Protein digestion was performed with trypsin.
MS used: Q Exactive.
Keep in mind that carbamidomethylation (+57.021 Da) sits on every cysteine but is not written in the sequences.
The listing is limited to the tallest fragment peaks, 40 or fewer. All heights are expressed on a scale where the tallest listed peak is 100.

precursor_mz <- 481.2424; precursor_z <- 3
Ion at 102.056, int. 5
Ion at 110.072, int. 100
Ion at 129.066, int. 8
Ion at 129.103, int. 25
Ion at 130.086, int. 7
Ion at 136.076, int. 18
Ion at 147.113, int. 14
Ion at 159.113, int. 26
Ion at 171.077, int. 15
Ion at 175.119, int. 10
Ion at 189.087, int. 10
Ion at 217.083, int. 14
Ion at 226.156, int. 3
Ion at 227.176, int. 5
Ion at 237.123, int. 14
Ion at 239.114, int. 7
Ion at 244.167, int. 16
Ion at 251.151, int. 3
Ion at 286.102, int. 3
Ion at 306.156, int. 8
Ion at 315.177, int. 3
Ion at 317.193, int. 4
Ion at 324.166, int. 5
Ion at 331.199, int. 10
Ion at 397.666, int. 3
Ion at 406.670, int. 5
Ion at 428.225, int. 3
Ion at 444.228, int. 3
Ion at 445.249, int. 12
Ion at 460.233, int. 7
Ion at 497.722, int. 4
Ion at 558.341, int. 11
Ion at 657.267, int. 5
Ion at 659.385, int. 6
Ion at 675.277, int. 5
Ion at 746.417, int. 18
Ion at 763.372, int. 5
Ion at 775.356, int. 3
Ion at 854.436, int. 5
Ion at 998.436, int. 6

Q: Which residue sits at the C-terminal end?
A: K = lysine.

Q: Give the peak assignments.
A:
| m/z | ion |
|---|---|
| 102.056 | immonium E |
| 110.072 | immonium H |
| 129.103 | y(1)-H2O |
| 130.086 | y(1)-NH3 |
| 136.076 | immonium Y |
| 147.113 | y(1) |
| 159.113 | a(2) |
| 226.156 | y(2)-H2O |
| 239.114 | internal-HT |
| 244.167 | y(2) |
| 251.151 | internal-HI |
| 306.156 | b(3)-H2O |
| 324.166 | b(3) |
| 331.199 | y(3) |
| 854.436 | y(8) |
| 998.436 | b(9) |

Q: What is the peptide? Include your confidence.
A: SVHTYSGEHISPK, near certain
Probably mixed in: TDSTLQAAR (2+), giving y(1) 175.119, b(2) 217.083, y(3) 317.193, y(5) 558.341, y(6) 659.385, y(7) 746.417